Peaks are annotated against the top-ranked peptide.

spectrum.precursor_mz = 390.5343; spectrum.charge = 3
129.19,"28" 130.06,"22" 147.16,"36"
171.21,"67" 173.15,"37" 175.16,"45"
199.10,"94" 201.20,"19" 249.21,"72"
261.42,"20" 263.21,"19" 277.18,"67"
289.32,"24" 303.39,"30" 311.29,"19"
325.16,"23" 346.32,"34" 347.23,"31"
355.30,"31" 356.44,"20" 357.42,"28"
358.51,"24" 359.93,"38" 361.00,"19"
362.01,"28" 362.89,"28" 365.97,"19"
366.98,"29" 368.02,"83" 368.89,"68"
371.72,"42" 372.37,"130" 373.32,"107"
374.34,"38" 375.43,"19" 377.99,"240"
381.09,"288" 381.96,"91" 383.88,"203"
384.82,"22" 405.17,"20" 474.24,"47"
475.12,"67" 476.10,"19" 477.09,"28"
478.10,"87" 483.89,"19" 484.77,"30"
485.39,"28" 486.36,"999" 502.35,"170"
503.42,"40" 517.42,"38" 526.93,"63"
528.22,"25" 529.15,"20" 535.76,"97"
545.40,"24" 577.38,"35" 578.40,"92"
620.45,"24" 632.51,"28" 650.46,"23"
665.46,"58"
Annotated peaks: 175.16 y1 | 486.36 y9²⁺ | 535.76 y10²⁺ | 199.10 b2 | 372.37 b8²⁺
Sequence: VVSDVTAAHDR
Posterior probability: 80%
Observed mass: 1168.581 Da

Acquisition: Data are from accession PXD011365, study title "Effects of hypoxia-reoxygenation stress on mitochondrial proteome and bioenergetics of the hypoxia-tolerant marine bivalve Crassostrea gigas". Material from Magallana gigas was analysed. Experimental condition: material: gill mitochondria. Proteins were cut into peptides with trypsin. Fragmentation technique: CID. MS2 resolution: low (0.5 m/z tolerance).